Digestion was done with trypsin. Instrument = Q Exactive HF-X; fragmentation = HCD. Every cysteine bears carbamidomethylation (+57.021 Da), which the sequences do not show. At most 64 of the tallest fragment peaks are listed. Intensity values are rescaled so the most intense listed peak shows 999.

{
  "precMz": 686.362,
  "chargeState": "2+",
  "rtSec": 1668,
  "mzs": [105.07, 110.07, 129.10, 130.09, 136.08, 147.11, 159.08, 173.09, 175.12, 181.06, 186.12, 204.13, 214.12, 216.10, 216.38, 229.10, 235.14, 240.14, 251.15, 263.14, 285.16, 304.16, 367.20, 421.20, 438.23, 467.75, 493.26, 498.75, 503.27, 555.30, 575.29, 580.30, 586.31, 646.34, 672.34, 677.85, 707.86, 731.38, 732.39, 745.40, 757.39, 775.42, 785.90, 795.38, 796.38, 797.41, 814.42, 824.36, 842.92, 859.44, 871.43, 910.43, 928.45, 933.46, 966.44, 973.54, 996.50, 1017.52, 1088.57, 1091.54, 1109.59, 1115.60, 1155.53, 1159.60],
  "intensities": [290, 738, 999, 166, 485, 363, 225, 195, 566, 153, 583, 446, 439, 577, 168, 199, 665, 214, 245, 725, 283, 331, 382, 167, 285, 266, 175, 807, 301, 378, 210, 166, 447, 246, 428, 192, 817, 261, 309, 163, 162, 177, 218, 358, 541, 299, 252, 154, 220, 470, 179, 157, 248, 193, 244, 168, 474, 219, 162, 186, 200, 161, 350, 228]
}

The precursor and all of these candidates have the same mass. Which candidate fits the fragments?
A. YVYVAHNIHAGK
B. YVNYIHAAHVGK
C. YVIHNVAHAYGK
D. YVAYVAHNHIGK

Option C: YVIHNVAHAYGK. In terms of matched b and y ions, the counts are 5 for A, 5 for B, 14 for C and 5 for D.

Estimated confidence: 99%
Ions assigned:
110.07: imm H
129.10: y1-H2O
130.09: y1-NH3
136.08: imm Y
147.11: y1
186.12: y2-H2O
204.13: y2
235.14: a2
263.14: b2
285.16: NVA internal
367.20: y3
438.23: y4
467.75: b8^2
498.75: y9^2
503.27: b9^2
555.30: y10^2
575.29: y5
677.85: precursor-NH3^2
745.40: y7
859.44: y8
996.50: y9
1109.59: y10